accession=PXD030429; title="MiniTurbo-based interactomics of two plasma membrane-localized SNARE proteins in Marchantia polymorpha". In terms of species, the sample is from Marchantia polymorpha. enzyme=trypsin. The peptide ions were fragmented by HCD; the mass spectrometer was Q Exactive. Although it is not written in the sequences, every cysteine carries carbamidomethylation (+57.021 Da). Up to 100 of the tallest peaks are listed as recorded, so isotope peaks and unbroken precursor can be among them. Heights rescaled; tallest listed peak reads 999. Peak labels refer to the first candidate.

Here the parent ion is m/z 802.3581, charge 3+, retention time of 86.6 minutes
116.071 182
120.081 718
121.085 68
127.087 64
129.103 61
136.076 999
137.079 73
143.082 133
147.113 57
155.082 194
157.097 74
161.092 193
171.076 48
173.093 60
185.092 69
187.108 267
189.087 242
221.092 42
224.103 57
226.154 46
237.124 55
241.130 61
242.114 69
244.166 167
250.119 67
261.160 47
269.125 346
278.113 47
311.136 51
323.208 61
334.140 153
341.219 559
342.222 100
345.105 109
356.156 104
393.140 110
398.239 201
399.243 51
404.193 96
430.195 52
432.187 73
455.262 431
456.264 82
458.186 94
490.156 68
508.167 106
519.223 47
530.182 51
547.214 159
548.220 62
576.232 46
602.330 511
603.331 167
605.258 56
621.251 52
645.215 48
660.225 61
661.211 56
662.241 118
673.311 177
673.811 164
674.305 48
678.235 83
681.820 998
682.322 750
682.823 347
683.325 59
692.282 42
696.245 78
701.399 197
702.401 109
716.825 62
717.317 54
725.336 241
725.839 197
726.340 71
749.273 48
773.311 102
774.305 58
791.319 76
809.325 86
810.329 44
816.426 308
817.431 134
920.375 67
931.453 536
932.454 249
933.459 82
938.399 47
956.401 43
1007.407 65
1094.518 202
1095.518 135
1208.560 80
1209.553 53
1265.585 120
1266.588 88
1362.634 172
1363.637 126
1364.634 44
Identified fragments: y1 +K = 147.113; y2 +P = 244.166; y3 +P = 341.219; y4 +G = 398.239; y5 +G = 455.262; y6 +F = 602.330; y7 +V = 701.399; y8 +D = 816.426; y9 +D = 931.453; y10 +Y = 1094.518; y11 +N = 1208.560; y12 +G = 1265.585; y13 +P = 1362.634; y13++ = 681.820; y14++ +S = 725.336; b2 +ST = 189.087; b7 = 696.245; b8 +L = 809.325; b9 +F = 956.401; y1-H2O = 129.103; y2-H2O = 226.154; y3-H2O = 323.208; y13-NH3++ = 673.311; y14-NH3++ = 716.825; b2-H2O = 171.076; b3-H2O = 334.140; b7-H2O = 678.235; b8-H2O = 791.319; b9-H2O = 938.399; a2 = 161.092; int PG-CO = 127.087; int PG = 155.082; int SP-CO = 157.097; int SP = 185.092; int YG = 221.092; int SPG-H2O = 224.103; int SPG = 242.114; int NY-CO = 250.119; int LF = 261.160; int PGN = 269.125; int NY = 278.113; int GGDD = 345.105; int SPGN = 356.156; int NYD = 393.140; int PGNY = 432.187; int NYDD = 508.167; int PGNYD = 547.214; int PGNYDD = 662.241; imm F = 120.081; imm Y = 136.076; imm F iso1 = 121.085; imm Y iso1 = 137.079; y3 iso1 = 342.222; y4 iso1 = 399.243; y5 iso1 = 456.264; int PGNYD iso1 = 548.220; y6 iso1 = 603.331; y13-NH3++ iso1 = 673.811; y13++ iso1 = 682.322; y13++ iso2 = 682.823; y13++ iso3 = 683.325; y7 iso1 = 702.401; y14++ iso1 = 725.839; y14++ iso2 = 726.340; b8 iso1 = 810.329; y8 iso1 = 817.431; y9 iso1 = 932.454; y9 iso2 = 933.459; y10 iso1 = 1095.518; y11 iso1 = 1209.553; y12 iso1 = 1266.588; y13 iso1 = 1363.637; y13 iso2 = 1364.634
Best hit: STYGGDDLFSPGNYDDVFGGPPK (99%)
Modified residues: none; Molecular formula: C108H149N25O38; Monoisotopic mass: 2404.0495 Da; Mass error: +1.2 ppm; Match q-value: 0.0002; Protein match: J domain-containing protein (AXG93_2189s1230, A0A176WQV3); Precursor neutral mass: 2404.052 Da